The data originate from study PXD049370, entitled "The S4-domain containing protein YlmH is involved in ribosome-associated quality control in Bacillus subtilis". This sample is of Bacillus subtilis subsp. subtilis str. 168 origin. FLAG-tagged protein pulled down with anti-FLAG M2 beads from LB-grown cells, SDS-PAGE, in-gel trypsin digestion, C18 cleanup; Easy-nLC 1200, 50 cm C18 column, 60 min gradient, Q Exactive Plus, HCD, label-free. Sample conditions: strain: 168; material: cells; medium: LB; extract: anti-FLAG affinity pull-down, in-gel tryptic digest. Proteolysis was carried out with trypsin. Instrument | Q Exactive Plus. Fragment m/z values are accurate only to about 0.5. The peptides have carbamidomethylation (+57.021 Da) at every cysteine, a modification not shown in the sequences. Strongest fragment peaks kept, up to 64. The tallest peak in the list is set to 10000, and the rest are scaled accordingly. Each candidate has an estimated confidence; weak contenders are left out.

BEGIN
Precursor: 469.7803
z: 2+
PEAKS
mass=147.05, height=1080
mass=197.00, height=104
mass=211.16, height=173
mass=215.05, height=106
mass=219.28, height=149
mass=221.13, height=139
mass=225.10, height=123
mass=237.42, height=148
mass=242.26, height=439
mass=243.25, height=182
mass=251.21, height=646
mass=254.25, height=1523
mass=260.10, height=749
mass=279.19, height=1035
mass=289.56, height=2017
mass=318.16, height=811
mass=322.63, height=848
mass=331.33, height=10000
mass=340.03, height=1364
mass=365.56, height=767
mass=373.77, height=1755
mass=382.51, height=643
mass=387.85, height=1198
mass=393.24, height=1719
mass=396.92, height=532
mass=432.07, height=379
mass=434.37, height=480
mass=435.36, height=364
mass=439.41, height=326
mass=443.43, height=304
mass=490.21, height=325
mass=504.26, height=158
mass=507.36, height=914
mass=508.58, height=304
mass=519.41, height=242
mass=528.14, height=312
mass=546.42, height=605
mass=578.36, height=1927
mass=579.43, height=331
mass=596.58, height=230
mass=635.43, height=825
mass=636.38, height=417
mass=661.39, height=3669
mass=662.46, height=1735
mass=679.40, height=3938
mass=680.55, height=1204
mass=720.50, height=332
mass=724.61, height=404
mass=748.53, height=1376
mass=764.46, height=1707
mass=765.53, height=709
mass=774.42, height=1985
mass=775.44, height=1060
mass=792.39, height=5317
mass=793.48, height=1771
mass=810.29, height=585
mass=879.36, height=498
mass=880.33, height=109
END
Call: RVHNATIK
P(correct): 0.95
Runners-up: n/a
Calculated mass: 937.5457 Da
Explained intensity: 65%
Bonds covered: 5 of 7
From protein: Small ribosomal subunit protein bS20 (rpsT, P21477)
Taxon: Bacillus subtilis
Measured neutral mass: 937.546 Da
Order not fixed by the main ion series: R1-H3
Ions assigned:
  331.33 b6-H2O²⁺
  792.39 b7
  679.40 b6
  661.39 b6-H2O
  774.42 b7-H2O
  578.36 b5
  793.48 b7 13C
  662.46 b6-H2O 13C
  393.24 b3
  764.46 y7-H2O or a7
  254.25 b4²⁺
  680.55 b6 13C
  147.05 y1
  507.36 b4
  260.10 y2
  546.42 y5
  242.26 y2-H2O
  579.43 b5 13C
  490.21 b4-NH3